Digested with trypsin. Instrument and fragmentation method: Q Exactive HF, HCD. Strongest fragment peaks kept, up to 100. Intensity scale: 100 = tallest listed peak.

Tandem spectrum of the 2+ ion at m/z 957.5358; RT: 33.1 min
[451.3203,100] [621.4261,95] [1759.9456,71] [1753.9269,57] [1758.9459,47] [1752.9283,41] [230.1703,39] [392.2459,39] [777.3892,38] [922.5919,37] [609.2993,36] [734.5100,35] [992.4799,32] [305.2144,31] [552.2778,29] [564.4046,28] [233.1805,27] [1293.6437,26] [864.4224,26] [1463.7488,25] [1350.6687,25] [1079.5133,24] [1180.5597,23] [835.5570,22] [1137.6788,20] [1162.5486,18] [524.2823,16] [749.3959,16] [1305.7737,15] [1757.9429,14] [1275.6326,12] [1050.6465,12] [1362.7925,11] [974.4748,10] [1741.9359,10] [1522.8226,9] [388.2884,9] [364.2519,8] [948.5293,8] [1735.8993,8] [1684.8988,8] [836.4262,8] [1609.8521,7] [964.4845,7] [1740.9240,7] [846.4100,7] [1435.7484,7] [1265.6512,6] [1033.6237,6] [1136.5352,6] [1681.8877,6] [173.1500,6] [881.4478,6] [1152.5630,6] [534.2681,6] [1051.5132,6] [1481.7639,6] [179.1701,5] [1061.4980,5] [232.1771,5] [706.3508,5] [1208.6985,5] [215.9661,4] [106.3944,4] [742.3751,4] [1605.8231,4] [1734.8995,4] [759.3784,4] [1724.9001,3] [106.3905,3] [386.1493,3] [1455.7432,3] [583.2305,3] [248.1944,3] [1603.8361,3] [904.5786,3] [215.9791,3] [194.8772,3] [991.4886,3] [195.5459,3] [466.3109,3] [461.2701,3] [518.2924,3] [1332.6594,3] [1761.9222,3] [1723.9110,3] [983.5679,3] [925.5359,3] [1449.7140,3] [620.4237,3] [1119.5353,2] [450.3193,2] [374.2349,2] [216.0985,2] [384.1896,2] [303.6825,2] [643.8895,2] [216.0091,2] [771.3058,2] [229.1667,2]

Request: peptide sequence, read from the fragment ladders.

Precursor m/z 957.5358, charge 2+, neutral mass 1913.057 Da.

y-ion series, C-terminus onward, starting at 19.018 (water plus a proton):
y1 451.3203: +432.3025 = K(+304.21)
y2 564.4046: +113.0843 = L/I
y3 621.4261: +57.0215 = G
y4 734.5100: +113.0839 = L/I
y5 835.5570: +101.0470 = T
y6 922.5919: +87.0349 = S
y7 1050.6465: +128.0546 = Q
y8 1137.6788: +87.0323 = S
y10 1305.7737: +168.0949 = a mass that would fit A + P
y11 1362.7925: +57.0188 = G
y12 1522.8226: +160.0301 = C(+57.02)
From the last y ion up to MH+: 391.24 = S with the terminal +304.21

Starting from a proton (1.007), the b series reads from the N-terminus:
b1 392.2459: +391.2386 = S with the terminal +304.21
b2 552.2778: +160.0319 = C(+57.02)
b3 609.2993: +57.0215 = G
b4 706.3508: +97.0515 = P
b5 777.3892: +71.0384 = A
b6 864.4224: +87.0332 = S
b7 992.4799: +128.0575 = Q
b8 1079.5133: +87.0334 = S
b9 1180.5597: +101.0464 = T
b10 1293.6437: +113.0840 = L/I
b11 1350.6687: +57.0250 = G
b12 1463.7488: +113.0801 = L/I
Final b -> MH+ less water: 432.30 = K(+304.21)

The matched peptide is (tmtpro)-SC(cam)GPASQSTLGLK(tmtpro), calculated mass 1913.054 Da. The steps do not tell L from I, so the letters chosen there are not shown by the ladders.

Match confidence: 0.99
Annotation: 216.0985 is internal SQ, 305.2144 is whole tag, 364.2519 is a(1), 384.1896 is internal PASQ, 386.1493 is internal C(cam)GPA, 392.2459 is b(1), 451.3203 is y(1), 524.2823 is a(2), 534.2681 is b(2)-H2O, 552.2778 is b(2), 564.4046 is y(2), 609.2993 is b(3), 621.4261 is y(3), 706.3508 is b(4), 734.5100 is y(4), 749.3959 is a(5), 759.3784 is b(5)-H2O, 777.3892 is b(5), 835.5570 is y(5), 836.4262 is a(6), 846.4100 is b(6)-H2O, 864.4224 is b(6), 904.5786 is y(6)-H2O, 922.5919 is y(6), 948.5293 is prec-H2O++, 964.4845 is a(7), 974.4748 is b(7)-H2O, 992.4799 is b(7), 1033.6237 is y(7)-NH3, 1050.6465 is y(7), 1051.5132 is a(8), 1061.4980 is b(8)-H2O, 1079.5133 is b(8), 1137.6788 is y(8), 1152.5630 is a(9), 1162.5486 is b(9)-H2O, 1180.5597 is b(9), 1265.6512 is a(10), 1275.6326 is b(10)-H2O, 1293.6437 is b(10), 1305.7737 is y(10), 1332.6594 is b(11)-H2O, 1350.6687 is b(11), 1362.7925 is y(11), 1435.7484 is a(12), 1463.7488 is b(12), 1522.8226 is y(12)